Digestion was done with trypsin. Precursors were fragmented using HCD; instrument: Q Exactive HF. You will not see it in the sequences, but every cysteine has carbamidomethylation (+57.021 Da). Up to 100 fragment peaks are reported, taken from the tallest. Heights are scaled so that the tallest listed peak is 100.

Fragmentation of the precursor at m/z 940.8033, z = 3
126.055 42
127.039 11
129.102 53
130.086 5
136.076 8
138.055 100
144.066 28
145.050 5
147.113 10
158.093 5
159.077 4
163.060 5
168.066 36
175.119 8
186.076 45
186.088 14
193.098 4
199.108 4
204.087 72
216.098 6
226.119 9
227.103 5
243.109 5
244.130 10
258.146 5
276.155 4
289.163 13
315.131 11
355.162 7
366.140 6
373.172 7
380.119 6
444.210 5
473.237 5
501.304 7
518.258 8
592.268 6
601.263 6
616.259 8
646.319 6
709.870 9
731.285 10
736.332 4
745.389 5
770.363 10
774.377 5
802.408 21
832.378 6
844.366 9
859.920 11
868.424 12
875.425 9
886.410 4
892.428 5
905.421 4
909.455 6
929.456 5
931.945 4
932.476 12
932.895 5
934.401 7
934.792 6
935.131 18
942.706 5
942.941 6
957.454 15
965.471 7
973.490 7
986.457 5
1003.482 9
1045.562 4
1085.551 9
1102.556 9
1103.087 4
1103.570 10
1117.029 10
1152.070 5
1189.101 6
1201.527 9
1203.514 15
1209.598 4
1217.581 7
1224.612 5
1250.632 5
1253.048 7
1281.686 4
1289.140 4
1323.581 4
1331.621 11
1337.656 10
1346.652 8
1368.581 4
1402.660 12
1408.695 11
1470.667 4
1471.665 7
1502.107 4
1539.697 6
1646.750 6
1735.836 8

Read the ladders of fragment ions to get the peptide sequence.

The precursor at m/z 940.8033 with charge 3+ has a neutral mass of 2819.388 Da.

y series, C-terminal residue first, counted from water plus a proton (19.018):
y1 147.113: +128.095 = K
y2 276.155: +129.042 = E
y4 518.258: +242.103 = maybe N + Q; order not shown
y5 646.319: +128.061 = Q
y6 774.377: +128.058 = Q
y7 875.425: +101.048 = T
y8 1003.482: +128.057 = Q
y9 1102.556: +99.074 = V
y10 1217.581: +115.025 = D
y11 1331.621: +114.040 = N
y12 1402.660: +71.039 = A
y 1735.836: +333.176 = residues left unassigned
MH+ minus the last y ion: 1084.56 = residues left unassigned

b series read N-terminus first; origin at a proton (1.007):
b2 244.130: +243.123 = maybe D + K, or R + S; order not shown
b3 373.172: +129.042 = E
b4 444.210: +71.038 = A
b6 616.259: +172.049 = maybe D + G; order not shown
b7 731.285: +115.026 = D
b8 844.366: +113.081 = L/I
b9 957.454: +113.088 = L/I
b10 1085.551: +128.097 = K
b12 1281.686: +196.135 = maybe P + V; order not shown

Joining the ladders at b 1281.686 and y 1402.660: 137.06 = H

From these steps alone: {243.123}EA{172.049}DLLK{196.135}HANDVQTQQ{242.103}EK. Mass does not tell L from I, so L stands for either.

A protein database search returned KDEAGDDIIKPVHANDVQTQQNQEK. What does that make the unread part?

KD weighs 243.122, for the gap of 243.123.
GD weighs 172.048, for the gap of 172.049.
PV weighs 196.121, for the gap of 196.135.
NQ weighs 242.102, for the gap of 242.103.
The whole peptide comes to 2819.369 Da, against 2819.388 measured.

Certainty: 99%
Ions assigned:
m/z 129.102: y1-H2O+
m/z 802.408: b15++
m/z 935.131: p-NH3+++
m/z 957.454: b9+
m/z 868.424: y15++
m/z 932.476: y16++
m/z 1402.660: y12+
m/z 859.920: b16++
m/z 1331.621: y11+
m/z 770.363: y13++
m/z 244.130: b2+
m/z 1337.656: b24++
m/z 731.285: b7+
m/z 147.113: y1+
m/z 226.119: b2-H2O+
m/z 1003.482: y8+
m/z 709.870: b13++
m/z 1085.551: b10+
m/z 844.366: b8+
m/z 875.425: y7+
m/z 1102.556: y9+
m/z 1735.836: y15+
m/z 518.258: y4+
m/z 616.259: b6+
m/z 1346.652: y24++
m/z 355.162: b3-H2O+
m/z 373.172: b3+
m/z 1217.581: y10+
m/z 973.490: b18++
m/z 934.792: p-H2O+++
m/z 1189.101: y21++
m/z 909.455: b17++
m/z 646.319: y5+
m/z 745.389: b14++
m/z 774.377: y6+
m/z 130.086: y1-NH3+
m/z 227.103: b2-NH3+
m/z 1224.612: y22++
m/z 444.210: b4+
m/z 929.456: a9+
m/z 258.146: y2-H2O+
m/z 986.457: y8-NH3+
m/z 1152.070: b21++
m/z 1045.562: y18++
m/z 276.155: y2+
m/z 1281.686: b12+
m/z 1289.140: y23++